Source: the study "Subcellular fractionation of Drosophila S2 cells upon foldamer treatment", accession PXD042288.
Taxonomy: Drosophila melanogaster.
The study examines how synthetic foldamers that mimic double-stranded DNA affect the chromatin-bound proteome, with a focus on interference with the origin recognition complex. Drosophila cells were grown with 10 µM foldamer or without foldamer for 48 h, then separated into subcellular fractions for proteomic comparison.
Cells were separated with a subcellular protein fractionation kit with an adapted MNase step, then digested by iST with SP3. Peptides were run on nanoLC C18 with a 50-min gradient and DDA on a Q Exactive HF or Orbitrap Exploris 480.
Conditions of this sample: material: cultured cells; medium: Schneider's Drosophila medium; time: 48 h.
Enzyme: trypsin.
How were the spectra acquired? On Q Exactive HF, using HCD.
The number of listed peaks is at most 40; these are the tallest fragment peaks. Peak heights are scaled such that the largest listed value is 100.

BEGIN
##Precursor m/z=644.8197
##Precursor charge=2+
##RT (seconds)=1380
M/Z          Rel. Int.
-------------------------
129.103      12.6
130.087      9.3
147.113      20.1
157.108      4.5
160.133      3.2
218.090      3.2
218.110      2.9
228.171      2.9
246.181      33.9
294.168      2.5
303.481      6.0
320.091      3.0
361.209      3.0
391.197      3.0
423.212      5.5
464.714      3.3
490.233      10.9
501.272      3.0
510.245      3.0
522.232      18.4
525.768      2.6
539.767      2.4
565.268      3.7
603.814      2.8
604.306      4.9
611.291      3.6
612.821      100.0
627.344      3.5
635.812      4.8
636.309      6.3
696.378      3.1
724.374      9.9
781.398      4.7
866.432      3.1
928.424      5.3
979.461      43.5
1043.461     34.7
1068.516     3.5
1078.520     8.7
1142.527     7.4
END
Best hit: RHESTLGM(ox)DVK, 99%
Mods: oxidation on M8 | Chemical formula: C52H89N17O19S | Calculated mass: 1287.6241 Da | Matched intensity: 88%
Fragment assignments: 612.821 is parent-CH4SO++; 979.461 is b9-CH4SO+; 1043.461 is b9+; 246.181 is y2+; 147.113 is y1+; 522.232 is b9++; 129.103 is y1-H2O+; 490.233 is y4-H2O+; 724.374 is b6+; 130.087 is y1-NH3+; 1142.527 is b10+; 636.309 is parent-NH3++; 423.212 is b3+; 928.424 is b8+; 635.812 is parent-H2O++; 781.398 is b7+; 565.268 is y5+; 611.291 is b5+; 464.714 is b8++; 696.378 is a6+; 866.432 is y8+; 510.245 is b4+; 361.209 is y3+; 391.197 is b7++; 320.091 is internal GM(ox)D; 228.171 is y2-H2O+; 294.168 is b2+